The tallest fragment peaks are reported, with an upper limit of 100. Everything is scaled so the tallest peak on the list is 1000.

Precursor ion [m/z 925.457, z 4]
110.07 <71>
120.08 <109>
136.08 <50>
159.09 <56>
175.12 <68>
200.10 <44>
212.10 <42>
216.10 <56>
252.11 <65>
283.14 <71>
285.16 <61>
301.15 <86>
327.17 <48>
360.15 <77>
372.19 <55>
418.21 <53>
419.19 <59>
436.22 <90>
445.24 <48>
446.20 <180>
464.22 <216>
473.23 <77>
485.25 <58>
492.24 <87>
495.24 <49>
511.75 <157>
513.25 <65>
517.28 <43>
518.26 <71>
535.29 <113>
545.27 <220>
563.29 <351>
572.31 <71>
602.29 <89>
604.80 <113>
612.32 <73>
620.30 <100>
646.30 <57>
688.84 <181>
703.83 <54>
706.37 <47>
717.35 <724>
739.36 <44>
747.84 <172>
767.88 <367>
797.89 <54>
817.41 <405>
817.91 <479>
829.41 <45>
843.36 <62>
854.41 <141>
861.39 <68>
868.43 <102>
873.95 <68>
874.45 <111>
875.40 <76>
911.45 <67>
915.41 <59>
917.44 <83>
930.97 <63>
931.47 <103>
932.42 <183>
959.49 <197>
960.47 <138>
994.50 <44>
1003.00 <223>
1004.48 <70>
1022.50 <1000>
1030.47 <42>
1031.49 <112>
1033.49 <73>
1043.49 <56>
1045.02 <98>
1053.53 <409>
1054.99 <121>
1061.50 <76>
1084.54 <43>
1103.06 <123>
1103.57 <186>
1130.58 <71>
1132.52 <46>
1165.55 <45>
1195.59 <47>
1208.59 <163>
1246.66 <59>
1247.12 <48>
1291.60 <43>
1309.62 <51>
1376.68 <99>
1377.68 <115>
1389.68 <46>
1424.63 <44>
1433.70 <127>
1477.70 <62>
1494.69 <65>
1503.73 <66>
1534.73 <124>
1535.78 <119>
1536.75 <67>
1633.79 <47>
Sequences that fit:
1. AGATYVGPNETFTNAVTSGNIVTGPAWPAHPQWMR	99%
Chemical formula: C166H244N46O49S
Bond coverage: 23 of 34
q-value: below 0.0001
Neutral mass: 3697.799 Da
Order not shown by the fragments: A1-A3, N9-T11, F12-T13, N14-A15, P25-A26, P28-A29, H30-Q32, W33-M34
Explained peaks: 175.12: y1 | 492.24: y3 | 854.41: y6 | 1022.50: y8 | 511.75: y8²⁺ | 1208.59: y9 | 604.80: y9²⁺ | 1376.68: y11 | 688.84: y11²⁺ | 1433.70: y12 | 1534.73: y13 | 767.88: y13²⁺ | 1633.79: y14 | 817.41: y14²⁺ | 545.27: y14³⁺ | 873.95: y15²⁺ | 930.97: y16²⁺ | 959.49: y17²⁺ | 1003.00: y18²⁺ | 1053.53: y19²⁺ | 1103.06: y20²⁺ | 1195.59: y22²⁺ | 200.10: b3 | 301.15: b4 | 464.22: b5 | 563.29: b6 | 620.30: b7 | 717.35: b8 | 1061.50: b11 | 1309.62: b13 | 1494.69: b15 | 419.19: y6-NH3²⁺ | 994.50: y18-NH3²⁺ | 1045.02: y19-NH3²⁺ | 283.14: b4-H2O | 446.20: b5-H2O | 602.29: b7-H2O | 1043.49: b11-H2O | 1291.60: b13-H2O | 436.22: a5 | 535.29: a6 | 212.10: PN internal | 216.10: TN internal | 285.16: NAV internal | 327.17: TGPA internal | 360.15: TSGN internal | 372.19: SGNI internal | 110.07: immonium H | 120.08: immonium F | 136.08: immonium Y | 159.09: immonium W | 817.91: y14²⁺ M+1 | 874.45: y15²⁺ M+1 | 931.47: y16²⁺ M+1 | 1103.57: y20²⁺ M+1 | 1377.68: y11 M+1

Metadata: The proteins were cleaved with trypsin. Precursors were fragmented using HCD; instrument: Orbitrap Exploris 480.